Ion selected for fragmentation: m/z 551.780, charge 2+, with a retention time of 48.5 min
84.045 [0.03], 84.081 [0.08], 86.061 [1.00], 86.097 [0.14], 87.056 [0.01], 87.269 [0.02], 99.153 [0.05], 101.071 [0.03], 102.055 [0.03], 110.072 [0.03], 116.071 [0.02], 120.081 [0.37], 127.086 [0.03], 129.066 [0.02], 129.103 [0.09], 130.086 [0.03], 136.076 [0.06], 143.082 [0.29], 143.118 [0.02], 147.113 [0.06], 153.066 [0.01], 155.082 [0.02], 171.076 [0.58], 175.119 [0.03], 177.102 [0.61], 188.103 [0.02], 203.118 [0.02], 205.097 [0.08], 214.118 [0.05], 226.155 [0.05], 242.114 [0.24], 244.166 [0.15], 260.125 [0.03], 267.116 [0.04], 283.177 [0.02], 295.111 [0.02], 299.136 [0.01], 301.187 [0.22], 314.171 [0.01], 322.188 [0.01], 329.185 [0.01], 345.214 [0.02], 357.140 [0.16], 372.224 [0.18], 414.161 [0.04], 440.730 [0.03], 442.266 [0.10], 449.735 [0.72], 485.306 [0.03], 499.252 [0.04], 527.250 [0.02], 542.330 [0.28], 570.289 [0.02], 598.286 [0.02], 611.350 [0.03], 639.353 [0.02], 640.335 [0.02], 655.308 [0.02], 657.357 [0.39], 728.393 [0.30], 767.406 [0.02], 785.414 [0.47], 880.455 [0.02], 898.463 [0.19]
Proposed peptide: GFP(+15.99)GADGIAGPK
Probability correct: 90%
PTMs: oxidation on P3 | Elemental formula: C49H75N13O16 | Theoretical neutral mass: 1101.5455 Da | Matched intensity: 77% | Bonds covered: 10 of 11 | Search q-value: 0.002 | Order not shown by the fragments: G1-F2
What each peak is:
84.045 [0.03] [?], 84.081 [0.08] [immonium K-NH3], 86.061 [1.00] [?], 86.097 [0.14] [immonium L/I], 87.056 [0.01] [?], 87.269 [0.02] [?], 99.153 [0.05] [?], 101.071 [0.03] [GA-CO internal], 102.055 [0.03] [?], 110.072 [0.03] [?], 116.071 [0.02] [?], 120.081 [0.37] [immonium F], 127.086 [0.03] [GP-CO internal], 129.066 [0.02] [GA internal], 129.103 [0.09] [y1-H2O], 130.086 [0.03] [y1-NH3], 136.076 [0.06] [?], 143.082 [0.29] [P(+15.99)G-CO internal], 143.118 [0.02] [?], 147.113 [0.06] [y1], 153.066 [0.01] [?], 155.082 [0.02] [GP internal], 171.076 [0.58] [P(+15.99)G internal], 175.119 [0.03] [?], 177.102 [0.61] [a2], 188.103 [0.02] [?], 203.118 [0.02] [?], 205.097 [0.08] [b2], 214.118 [0.05] [?], 226.155 [0.05] [y2-H2O], 242.114 [0.24] [P(+15.99)GA internal], 244.166 [0.15] [y2], 260.125 [0.03] [?], 267.116 [0.04] [?], 283.177 [0.02] [y3-H2O], 295.111 [0.02] [?], 299.136 [0.01] [?], 301.187 [0.22] [y3], 314.171 [0.01] [?], 322.188 [0.01] [?], 329.185 [0.01] [y7++], 345.214 [0.02] [?], 357.140 [0.16] [P(+15.99)GAD internal], 372.224 [0.18] [y4], 414.161 [0.04] [P(+15.99)GADG internal], 440.730 [0.03] [y10-H2O++], 442.266 [0.10] [?], 449.735 [0.72] [y10++], 485.306 [0.03] [y5], 499.252 [0.04] [?], 527.250 [0.02] [P(+15.99)GADGI internal], 542.330 [0.28] [y6], 570.289 [0.02] [?], 598.286 [0.02] [?], 611.350 [0.03] [?], 639.353 [0.02] [?], 640.335 [0.02] [y7-NH3], 655.308 [0.02] [?], 657.357 [0.39] [y7], 728.393 [0.30] [y8], 767.406 [0.02] [y9-H2O], 785.414 [0.47] [y9], 880.455 [0.02] [y10-H2O], 898.463 [0.19] [y10]

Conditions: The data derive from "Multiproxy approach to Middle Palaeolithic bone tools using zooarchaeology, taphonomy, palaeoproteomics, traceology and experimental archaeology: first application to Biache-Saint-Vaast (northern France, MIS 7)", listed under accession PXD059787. Protein digestion was performed with trypsin. The spectra were recorded with HCD fragmentation.